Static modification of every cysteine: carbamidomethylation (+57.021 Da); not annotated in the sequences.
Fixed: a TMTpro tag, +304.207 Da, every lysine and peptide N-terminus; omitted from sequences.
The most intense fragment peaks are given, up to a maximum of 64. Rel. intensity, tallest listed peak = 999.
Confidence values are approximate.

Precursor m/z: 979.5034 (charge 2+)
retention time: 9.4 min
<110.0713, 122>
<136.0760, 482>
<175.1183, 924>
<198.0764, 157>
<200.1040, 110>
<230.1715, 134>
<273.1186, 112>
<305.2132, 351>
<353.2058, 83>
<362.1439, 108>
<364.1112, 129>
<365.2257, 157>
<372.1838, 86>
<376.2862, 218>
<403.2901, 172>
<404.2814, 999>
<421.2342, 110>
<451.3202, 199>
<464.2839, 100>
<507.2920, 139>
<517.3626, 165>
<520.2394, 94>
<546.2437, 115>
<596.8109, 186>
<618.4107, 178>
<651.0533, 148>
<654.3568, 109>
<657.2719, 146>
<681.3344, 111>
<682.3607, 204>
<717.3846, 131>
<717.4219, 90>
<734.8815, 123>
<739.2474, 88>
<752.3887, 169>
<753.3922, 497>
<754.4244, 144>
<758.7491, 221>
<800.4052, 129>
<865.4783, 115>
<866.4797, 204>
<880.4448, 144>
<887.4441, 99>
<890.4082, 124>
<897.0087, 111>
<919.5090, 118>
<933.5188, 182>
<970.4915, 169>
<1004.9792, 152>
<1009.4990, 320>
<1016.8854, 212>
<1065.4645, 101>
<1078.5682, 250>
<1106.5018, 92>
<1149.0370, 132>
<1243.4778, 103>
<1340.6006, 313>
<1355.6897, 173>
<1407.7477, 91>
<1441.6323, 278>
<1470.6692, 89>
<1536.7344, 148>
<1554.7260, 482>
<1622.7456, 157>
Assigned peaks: y1 (175.1183), y6 (717.3846), y7 (880.4448), y8 (1009.4990), y11 (1340.6006), y12 (1441.6323), y13 (1554.7260), b1 (404.2814), b2 (517.3626), b3 (618.4107), b7 (1078.5682), b9 (1355.6897), y2-NH3 (273.1186), y9-H2O (1106.5018), y13-H2O (1536.7344), a1 (376.2862), parent-H2O^2+ (970.4915), int EYNL (520.2394), immonium Y (136.0760), tag ion (305.2132)
First choice: VLTSEDEYNLLSDR
Match confidence: almost certain
Lower-ranked matches: none
Chemical formula: C78[13C]7H137N19[15N]2O31
Precursor mass error: -2.2 ppm
Bonds covered: 8 of 13
Residues whose order the peaks leave open: S4-D6, L10-D13

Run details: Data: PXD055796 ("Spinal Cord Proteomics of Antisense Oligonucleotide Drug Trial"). Sample: Homo sapiens. The proteins had been digested by trypsin. Fragment spectra were generated by HCD and measured on Orbitrap Astral.